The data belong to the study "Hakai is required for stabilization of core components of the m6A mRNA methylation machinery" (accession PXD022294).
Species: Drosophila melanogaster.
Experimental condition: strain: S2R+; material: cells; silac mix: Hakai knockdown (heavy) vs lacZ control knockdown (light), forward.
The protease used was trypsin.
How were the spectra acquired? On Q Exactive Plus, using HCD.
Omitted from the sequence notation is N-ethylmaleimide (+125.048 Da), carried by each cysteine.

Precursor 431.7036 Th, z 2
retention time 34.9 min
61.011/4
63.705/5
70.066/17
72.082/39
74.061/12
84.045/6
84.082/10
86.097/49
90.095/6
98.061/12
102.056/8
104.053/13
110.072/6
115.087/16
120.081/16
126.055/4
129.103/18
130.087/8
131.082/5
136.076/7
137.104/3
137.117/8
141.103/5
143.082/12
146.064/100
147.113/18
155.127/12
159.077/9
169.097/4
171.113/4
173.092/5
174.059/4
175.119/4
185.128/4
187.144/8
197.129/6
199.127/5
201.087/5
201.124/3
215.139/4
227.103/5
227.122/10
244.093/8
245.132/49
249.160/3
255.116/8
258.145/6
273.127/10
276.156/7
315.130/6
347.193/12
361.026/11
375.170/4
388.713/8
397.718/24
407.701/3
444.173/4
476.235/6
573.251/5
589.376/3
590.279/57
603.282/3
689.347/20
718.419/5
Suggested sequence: [+42.0106]-MVNEAEK [likely]
Observed mass: 861.393 Da
Assignments: y1 (147.113), y2 (276.156), y3 (347.193), y4 (476.235), y5 (590.279), y6 (689.347), b1 (174.059), b2 (273.127), y1-H2O (129.103), y1-NH3 (130.087), y2-H2O (258.145), y5-NH3 (573.251), b2-H2O (255.116), a1 (146.064), a2 (245.132), int(EA-CO) (173.092), int(EA) (201.087), int(NE) (244.093), int(NEA) (315.130), int(NEAE) (444.173), imm(V) (72.082), imm(E-H2O) (84.045), imm(K-NH3) (84.082), imm(E) (102.056), imm(M) (104.053)